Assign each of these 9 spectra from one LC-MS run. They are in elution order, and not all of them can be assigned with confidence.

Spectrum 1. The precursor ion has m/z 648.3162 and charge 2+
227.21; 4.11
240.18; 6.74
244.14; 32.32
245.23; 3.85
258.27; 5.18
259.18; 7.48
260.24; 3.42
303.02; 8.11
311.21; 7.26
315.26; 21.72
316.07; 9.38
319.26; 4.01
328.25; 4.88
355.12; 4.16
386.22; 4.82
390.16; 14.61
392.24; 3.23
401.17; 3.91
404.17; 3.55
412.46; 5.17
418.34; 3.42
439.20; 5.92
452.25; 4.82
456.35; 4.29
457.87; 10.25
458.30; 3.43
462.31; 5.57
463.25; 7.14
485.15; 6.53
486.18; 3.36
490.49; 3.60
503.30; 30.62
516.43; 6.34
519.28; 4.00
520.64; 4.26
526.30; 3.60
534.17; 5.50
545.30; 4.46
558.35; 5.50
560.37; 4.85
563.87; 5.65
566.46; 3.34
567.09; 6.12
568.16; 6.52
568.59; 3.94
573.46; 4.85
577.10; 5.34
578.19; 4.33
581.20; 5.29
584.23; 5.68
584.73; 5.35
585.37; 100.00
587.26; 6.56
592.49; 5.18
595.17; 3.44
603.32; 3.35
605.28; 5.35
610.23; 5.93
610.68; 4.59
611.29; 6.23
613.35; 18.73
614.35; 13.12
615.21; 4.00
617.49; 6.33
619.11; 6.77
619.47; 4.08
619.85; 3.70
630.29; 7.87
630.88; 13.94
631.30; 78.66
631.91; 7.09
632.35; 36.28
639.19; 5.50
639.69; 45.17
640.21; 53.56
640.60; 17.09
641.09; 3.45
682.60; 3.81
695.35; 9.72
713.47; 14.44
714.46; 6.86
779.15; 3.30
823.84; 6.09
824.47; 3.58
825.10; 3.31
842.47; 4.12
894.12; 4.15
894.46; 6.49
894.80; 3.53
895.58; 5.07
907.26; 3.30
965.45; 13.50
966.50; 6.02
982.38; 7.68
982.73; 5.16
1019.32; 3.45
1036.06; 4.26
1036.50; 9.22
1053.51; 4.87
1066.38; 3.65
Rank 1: unassigned

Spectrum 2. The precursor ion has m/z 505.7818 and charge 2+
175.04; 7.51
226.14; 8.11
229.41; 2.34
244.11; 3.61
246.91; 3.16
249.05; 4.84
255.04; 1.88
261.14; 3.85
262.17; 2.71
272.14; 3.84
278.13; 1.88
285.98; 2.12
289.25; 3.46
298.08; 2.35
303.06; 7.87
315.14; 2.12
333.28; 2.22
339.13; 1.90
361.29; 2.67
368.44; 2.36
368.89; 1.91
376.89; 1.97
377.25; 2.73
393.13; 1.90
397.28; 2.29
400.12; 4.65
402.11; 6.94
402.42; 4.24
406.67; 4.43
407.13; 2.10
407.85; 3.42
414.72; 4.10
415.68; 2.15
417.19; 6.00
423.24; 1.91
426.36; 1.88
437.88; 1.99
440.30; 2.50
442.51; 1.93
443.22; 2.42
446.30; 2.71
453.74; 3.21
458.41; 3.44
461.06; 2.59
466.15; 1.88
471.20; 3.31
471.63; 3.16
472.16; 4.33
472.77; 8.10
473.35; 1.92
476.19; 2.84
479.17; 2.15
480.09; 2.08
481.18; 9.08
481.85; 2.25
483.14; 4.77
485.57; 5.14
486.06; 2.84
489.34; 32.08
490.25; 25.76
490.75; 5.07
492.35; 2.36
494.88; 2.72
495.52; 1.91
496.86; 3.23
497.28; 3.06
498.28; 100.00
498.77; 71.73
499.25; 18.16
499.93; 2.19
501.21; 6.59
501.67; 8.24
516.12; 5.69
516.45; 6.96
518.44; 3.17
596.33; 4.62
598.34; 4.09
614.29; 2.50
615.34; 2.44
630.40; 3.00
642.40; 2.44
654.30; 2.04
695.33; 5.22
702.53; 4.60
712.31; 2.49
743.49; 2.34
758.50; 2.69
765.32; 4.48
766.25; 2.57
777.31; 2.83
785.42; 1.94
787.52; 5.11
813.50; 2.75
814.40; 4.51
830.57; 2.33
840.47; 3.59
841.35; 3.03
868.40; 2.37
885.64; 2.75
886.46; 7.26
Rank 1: unassigned

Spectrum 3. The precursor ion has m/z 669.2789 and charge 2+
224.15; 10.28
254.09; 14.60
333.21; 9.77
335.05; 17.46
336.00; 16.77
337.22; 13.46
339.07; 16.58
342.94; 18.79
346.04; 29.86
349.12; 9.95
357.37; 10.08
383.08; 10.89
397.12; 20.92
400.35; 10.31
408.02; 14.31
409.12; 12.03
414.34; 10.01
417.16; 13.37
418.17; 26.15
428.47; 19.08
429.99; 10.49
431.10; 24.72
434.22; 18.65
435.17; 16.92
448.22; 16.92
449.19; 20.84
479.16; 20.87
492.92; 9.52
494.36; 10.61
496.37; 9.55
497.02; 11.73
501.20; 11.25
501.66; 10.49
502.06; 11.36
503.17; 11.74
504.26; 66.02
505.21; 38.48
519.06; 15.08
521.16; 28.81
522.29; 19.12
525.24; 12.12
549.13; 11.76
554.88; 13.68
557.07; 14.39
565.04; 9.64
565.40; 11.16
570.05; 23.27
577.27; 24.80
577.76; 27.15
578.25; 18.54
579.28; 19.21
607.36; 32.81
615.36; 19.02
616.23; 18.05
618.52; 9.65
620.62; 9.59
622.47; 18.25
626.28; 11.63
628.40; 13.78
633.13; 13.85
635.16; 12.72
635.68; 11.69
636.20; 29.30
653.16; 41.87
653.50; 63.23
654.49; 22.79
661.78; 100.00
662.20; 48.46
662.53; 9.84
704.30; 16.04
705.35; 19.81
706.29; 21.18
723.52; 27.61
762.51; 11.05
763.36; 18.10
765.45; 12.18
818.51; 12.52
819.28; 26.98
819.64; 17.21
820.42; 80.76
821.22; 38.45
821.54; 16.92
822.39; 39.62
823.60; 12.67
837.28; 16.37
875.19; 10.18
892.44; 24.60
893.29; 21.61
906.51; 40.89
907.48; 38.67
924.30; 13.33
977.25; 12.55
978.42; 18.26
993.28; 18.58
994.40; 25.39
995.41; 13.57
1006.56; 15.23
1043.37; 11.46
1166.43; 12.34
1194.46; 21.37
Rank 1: unassigned

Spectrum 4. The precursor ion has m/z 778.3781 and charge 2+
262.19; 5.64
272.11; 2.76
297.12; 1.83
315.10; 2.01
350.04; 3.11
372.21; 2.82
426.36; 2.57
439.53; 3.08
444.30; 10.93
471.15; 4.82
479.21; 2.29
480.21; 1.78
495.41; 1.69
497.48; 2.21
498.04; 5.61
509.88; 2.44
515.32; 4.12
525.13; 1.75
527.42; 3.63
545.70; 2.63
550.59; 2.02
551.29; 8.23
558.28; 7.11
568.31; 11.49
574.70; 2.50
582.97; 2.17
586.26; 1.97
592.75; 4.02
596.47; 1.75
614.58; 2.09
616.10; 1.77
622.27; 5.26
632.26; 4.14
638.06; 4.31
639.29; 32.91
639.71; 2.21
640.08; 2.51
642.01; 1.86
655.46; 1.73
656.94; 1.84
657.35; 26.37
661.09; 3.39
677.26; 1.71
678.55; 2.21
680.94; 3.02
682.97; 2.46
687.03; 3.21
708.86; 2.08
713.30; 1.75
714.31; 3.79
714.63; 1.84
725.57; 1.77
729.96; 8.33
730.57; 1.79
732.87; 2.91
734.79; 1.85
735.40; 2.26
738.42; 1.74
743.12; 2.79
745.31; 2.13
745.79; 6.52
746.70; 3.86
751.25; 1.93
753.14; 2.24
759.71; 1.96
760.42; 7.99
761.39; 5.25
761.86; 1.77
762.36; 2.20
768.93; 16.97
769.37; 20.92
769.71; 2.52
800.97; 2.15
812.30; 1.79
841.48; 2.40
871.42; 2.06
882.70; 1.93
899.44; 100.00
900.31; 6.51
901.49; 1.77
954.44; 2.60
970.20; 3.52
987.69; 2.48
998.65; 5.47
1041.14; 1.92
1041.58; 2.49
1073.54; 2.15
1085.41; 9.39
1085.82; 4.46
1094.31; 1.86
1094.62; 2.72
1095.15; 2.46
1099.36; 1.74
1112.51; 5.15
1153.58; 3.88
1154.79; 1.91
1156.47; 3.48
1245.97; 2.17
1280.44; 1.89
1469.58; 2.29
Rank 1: unassigned

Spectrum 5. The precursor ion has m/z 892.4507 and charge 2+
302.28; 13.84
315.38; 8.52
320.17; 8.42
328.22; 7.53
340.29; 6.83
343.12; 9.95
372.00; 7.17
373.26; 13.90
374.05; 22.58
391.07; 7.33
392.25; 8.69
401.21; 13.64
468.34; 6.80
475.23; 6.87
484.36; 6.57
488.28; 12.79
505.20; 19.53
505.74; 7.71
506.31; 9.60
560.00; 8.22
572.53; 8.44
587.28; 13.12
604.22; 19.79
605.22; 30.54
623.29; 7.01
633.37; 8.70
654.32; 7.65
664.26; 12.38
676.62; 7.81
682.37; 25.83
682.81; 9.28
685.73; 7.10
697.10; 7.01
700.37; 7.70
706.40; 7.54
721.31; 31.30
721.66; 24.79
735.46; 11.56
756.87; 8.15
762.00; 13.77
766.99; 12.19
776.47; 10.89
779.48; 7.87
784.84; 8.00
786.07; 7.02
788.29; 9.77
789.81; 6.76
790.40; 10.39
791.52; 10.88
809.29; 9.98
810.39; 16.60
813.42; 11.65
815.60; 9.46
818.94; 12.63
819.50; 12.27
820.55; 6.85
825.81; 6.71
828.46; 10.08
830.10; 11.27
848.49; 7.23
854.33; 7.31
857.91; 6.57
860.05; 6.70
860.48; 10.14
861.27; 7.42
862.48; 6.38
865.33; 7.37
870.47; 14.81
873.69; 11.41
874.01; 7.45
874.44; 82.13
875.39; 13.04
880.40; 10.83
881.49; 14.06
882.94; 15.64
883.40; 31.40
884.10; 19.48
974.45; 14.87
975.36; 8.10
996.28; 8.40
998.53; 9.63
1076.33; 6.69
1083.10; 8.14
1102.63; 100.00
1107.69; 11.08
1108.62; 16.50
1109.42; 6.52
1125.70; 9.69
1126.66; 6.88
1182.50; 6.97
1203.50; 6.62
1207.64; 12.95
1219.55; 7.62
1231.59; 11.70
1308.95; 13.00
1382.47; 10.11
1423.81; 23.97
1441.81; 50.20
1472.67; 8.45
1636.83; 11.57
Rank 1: ASLAPLEPTLSAEEAER, probable, 90%
Assignments: y5 (633.37) | y7 (791.52) | y10 (1102.63) | y11 (1231.59) | y13 (1441.81) | y13++ (721.31) | y14++ (756.87) | y15++ (813.42) | b4 (343.12) | b7 (682.37) | b8 (779.48) | b9 (880.40) | y13-H2O (1423.81) | a4 (315.38) | a7 (654.32) | precursor-H2O++ (883.40)

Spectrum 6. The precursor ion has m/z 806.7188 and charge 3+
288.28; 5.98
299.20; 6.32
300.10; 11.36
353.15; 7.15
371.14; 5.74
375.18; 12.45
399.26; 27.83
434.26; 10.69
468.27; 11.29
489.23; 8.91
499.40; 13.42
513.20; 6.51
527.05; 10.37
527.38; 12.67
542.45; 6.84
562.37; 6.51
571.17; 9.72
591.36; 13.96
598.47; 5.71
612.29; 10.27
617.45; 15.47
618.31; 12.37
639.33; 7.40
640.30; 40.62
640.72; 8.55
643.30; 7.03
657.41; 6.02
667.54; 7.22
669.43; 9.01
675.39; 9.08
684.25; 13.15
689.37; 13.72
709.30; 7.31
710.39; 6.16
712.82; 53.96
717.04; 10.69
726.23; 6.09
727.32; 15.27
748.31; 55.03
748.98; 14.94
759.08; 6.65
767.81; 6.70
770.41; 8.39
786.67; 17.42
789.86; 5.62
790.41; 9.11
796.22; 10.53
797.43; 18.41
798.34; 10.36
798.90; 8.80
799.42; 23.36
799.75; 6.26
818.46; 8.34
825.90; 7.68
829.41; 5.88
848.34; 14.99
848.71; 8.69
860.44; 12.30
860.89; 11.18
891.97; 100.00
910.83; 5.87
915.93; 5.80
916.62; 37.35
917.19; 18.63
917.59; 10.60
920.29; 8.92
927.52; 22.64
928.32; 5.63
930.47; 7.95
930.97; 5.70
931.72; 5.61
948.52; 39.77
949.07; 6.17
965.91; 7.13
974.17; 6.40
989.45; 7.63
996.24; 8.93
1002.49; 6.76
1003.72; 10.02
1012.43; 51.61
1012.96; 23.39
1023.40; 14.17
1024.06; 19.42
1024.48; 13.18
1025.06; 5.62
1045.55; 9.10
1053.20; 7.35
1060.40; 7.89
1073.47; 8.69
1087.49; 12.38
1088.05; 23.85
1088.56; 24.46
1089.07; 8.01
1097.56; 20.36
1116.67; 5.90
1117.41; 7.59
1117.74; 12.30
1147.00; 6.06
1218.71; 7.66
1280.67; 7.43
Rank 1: unassigned

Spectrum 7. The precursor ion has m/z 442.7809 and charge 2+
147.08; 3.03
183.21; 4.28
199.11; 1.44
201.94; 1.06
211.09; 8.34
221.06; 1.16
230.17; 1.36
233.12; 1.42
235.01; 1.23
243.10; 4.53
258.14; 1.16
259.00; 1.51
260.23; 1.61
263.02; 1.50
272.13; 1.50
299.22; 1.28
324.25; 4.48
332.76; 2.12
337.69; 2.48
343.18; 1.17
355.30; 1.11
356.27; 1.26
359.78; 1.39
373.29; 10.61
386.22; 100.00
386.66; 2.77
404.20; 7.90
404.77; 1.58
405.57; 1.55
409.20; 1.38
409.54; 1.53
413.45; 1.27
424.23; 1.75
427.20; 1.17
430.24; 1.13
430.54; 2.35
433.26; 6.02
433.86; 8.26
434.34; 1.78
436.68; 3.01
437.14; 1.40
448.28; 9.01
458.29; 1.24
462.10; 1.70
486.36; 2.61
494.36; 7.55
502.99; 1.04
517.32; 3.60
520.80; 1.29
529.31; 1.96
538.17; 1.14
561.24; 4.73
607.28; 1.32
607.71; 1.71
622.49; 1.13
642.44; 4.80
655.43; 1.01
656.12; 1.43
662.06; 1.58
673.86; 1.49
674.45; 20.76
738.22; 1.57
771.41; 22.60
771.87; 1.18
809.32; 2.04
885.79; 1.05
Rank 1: IPLIPGFK, probable, 90%
Assignments: y1 (147.08) | y4 (448.28) | y5 (561.24) | y6 (674.45) | y6++ (337.69) | y7 (771.41) | y7++ (386.22) | b2 (211.09) | b3 (324.25) | b5-NH3 (517.32) | a2 (183.21) | precursor-H2O++ (433.86)

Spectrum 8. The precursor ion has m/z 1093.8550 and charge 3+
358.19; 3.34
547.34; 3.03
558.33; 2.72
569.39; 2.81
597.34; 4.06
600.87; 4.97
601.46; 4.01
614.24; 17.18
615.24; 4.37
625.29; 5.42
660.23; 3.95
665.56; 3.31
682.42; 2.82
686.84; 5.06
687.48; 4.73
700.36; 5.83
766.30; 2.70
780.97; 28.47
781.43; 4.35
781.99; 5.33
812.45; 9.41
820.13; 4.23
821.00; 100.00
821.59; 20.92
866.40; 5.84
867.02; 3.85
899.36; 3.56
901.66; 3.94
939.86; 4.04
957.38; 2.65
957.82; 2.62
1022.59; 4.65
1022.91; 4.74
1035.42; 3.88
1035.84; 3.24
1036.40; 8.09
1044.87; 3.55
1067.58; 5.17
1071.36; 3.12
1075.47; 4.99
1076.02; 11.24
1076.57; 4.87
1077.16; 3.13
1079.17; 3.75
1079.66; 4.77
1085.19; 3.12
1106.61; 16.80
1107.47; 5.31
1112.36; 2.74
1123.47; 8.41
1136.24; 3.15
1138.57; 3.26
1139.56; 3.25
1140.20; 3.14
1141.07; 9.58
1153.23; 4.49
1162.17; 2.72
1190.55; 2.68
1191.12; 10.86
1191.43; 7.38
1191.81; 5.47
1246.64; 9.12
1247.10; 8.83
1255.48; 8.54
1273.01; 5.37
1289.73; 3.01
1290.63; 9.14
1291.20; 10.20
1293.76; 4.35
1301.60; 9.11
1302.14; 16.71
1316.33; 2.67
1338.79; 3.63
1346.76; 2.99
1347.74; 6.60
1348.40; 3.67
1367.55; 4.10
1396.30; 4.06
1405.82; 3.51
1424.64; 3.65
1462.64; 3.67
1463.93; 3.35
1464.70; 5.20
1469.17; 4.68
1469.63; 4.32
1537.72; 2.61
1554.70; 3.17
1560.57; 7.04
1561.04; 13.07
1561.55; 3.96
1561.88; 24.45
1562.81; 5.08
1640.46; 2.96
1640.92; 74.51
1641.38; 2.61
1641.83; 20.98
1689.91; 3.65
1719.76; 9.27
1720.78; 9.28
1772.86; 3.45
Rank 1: MTAESSAPPYAPPQYQPPPMPTQPNVVMPR, uncertain, 40%
Assignments: y5 (601.46) | y7 (812.45) | y10 (1138.57) | y13 (1463.93) | y14 (1561.04) | y14++ (780.97) | y20++ (1123.47) | y23++ (1302.14) | b10 (1035.42) | b11 (1106.61) | b16 (1719.76) | b11 iso1 (1107.47) | b16 iso1 (1720.78)

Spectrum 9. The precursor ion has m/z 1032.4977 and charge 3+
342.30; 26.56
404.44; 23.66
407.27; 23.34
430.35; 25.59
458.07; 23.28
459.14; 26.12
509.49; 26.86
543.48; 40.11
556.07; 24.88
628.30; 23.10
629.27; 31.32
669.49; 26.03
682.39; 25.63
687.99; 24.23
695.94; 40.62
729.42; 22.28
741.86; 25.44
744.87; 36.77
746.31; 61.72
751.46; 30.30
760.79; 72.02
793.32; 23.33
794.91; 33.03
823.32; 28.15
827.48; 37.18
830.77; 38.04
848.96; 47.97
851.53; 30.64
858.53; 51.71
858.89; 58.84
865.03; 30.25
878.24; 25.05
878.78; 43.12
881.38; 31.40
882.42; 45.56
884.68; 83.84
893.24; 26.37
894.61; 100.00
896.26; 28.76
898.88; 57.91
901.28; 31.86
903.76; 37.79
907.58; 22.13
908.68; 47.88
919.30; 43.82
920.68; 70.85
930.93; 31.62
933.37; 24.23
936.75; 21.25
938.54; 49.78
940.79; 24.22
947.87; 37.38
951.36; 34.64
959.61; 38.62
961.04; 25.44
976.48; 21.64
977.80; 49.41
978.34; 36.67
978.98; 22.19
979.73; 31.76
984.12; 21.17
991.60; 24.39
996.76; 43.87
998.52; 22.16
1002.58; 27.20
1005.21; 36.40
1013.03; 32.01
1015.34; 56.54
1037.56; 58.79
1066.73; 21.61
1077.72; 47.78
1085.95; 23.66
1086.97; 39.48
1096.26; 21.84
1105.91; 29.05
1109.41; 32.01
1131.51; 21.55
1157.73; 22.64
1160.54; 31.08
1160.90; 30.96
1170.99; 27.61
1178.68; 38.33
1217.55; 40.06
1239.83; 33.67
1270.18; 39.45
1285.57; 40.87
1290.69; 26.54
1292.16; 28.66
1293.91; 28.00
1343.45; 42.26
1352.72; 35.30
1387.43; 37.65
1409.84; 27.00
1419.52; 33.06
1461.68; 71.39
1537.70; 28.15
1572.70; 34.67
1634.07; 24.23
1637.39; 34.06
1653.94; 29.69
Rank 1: not identified

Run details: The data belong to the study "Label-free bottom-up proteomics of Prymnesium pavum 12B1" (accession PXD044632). Sample: Prymnesium parvum. The sample: strain: 12B1; material: lyophilized cell pellet; extract: tryptic peptides (urea/SDS lysate). Enzyme: trypsin. How were the spectra acquired? On Orbitrap Fusion, using CID. The fragment scans are low resolution (about ±0.5 m/z).